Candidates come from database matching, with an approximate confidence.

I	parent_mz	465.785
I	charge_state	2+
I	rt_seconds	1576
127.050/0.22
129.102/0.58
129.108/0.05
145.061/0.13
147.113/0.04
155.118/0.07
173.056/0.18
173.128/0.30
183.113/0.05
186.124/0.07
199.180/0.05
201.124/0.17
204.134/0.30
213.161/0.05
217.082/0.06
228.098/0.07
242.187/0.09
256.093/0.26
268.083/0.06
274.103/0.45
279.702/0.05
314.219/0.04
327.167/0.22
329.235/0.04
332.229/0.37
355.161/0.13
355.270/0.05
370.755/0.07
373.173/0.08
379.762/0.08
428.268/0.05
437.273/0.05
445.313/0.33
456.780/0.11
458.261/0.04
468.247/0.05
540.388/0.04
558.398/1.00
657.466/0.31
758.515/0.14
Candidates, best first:
- GDTVLLKGK 0.99
Modified residues: none | Chemical formula: C41H75N11O13 | Monoisotopic mass: 929.5546 Da | Explained intensity: 87% | Observed mass: 929.555 Da | Residues whose order the peaks leave open: none
Peak annotations: y_1-H2O+ (129.102); a_2+ (145.061); y_1+ (147.113); b_2+ (173.056); internal-TV-CO (173.128); internal-TV-H2O (183.113); y_2-H2O+ (186.124); internal-TV (201.124); y_2+ (204.134); internal-VL (213.161); internal-DT (217.082); internal-LK (242.187); b_3-H2O+ (256.093); b_3+ (274.103); y_5++ (279.702); y_3-H2O+ (314.219); y_6++ (329.235); y_3+ (332.229); b_4-H2O+ (355.161); internal-LLK (355.270); y_7-H2O++ (370.755); b_4+ (373.173); y_7++ (379.762); y_8-H2O++ (428.268); y_8++ (437.273); y_4+ (445.313); precursor-H2O++ (456.780); b_5-H2O+ (468.247); y_5+ (558.398); y_6+ (657.466); y_7+ (758.515)

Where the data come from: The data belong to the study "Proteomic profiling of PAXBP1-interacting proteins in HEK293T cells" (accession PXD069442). The sample was prepared from Homo sapiens. Conditions of this sample: strain: HEK293T; material: cells; extract: in-gel tryptic digest of gel slices. Digestion enzyme: trypsin. For these measurements the instrument was Orbitrap Fusion and fragmentation was done by HCD.